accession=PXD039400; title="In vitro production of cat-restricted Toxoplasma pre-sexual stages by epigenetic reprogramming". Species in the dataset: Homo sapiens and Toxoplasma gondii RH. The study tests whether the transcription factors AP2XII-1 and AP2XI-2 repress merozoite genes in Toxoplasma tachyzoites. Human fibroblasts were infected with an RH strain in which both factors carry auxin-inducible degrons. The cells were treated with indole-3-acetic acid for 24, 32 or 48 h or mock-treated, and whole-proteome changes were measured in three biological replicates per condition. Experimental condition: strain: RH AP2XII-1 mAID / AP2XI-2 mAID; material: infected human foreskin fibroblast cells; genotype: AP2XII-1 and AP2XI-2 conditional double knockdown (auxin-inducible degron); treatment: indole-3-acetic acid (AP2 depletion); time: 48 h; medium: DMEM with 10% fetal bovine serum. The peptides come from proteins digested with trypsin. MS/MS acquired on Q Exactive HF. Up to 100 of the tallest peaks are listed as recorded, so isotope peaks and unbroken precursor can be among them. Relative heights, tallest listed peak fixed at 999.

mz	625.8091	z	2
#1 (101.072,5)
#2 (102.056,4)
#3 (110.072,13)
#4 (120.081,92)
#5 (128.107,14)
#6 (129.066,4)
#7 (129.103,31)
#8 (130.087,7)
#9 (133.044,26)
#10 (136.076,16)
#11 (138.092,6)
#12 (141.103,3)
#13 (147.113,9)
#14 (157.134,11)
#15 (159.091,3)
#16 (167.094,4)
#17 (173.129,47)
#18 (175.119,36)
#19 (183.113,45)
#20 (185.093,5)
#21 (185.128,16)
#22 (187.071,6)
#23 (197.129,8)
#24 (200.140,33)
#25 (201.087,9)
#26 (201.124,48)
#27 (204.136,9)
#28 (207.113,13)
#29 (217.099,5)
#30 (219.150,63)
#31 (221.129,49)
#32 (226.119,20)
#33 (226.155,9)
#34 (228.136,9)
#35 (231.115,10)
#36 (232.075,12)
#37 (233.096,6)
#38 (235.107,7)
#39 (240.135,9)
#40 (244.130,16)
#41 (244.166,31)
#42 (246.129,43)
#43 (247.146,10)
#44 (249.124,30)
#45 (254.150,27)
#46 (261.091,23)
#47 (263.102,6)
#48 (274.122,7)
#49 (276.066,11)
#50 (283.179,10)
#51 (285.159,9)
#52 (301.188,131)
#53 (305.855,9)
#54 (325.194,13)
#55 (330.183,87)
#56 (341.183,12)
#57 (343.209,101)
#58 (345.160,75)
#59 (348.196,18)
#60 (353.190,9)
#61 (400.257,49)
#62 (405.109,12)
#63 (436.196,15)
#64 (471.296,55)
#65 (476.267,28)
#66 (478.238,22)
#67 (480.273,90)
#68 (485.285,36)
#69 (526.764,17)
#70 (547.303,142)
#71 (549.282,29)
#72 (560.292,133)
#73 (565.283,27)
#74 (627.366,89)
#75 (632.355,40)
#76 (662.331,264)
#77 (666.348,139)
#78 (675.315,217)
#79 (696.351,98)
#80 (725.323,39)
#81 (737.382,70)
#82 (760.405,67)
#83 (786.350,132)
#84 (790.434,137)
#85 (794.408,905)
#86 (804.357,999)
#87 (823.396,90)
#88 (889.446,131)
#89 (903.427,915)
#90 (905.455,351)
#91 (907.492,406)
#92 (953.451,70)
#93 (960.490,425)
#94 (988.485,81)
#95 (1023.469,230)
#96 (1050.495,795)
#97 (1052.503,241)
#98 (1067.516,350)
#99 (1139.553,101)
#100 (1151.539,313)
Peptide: VTFVEDC(cam)VGPK
P(correct): 99%
Modifications: carbamidomethylation on C7
Elemental formula: C55H87N13O18S
Monoisotopic mass: 1249.6013 Da
Explained intensity: 45%
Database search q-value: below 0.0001
Protein: Phosphoglycerate kinase (BN1205_009660, B9QI15)
Precursor neutral mass: 1249.604 Da
Peak identities: 804.36 = y7+ | 903.43 = y8+ | 1050.50 = y9+ | 1151.54 = y10+ | 675.32 = y6+ | 560.29 = y5+ | 786.35 = y7-H2O+ | 301.19 = y3+ | 120.08 = imm(F) | 330.18 = b3-H2O+ | 219.15 = internal FV-CO | 400.26 = y4+ | 221.13 = internal TF-CO | 201.12 = b2+ | 173.13 = a2+ | 183.11 = b2-H2O+ | 129.10 = y1-H2O+ | 244.17 = y2+ | 249.12 = internal TF | 254.15 = internal VGP | 133.04 = imm(C(cam)) | 348.20 = b3+ | 405.11 = internal EDC(cam) | 276.07 = internal DC(cam) | 283.18 = y3-H2O+ | 231.12 = internal TF-H2O | 247.15 = internal FV | 147.11 = y1+ | 226.16 = y2-H2O+ | 130.09 = y1-NH3+ | 102.06 = imm(E)
Another precursor seems to contribute: IAC(cam)IGAWHPAR, charge 2, m/z 626.33; its peaks: 175.12 = y1+ | 185.13 = b2+ | 343.21 = y3+ | 345.16 = b3+ | 480.27 = y4+ | 666.35 = y5+ | 737.38 = y6+ | 794.41 = y7+ | 907.49 = y8+ | 1067.52 = y9+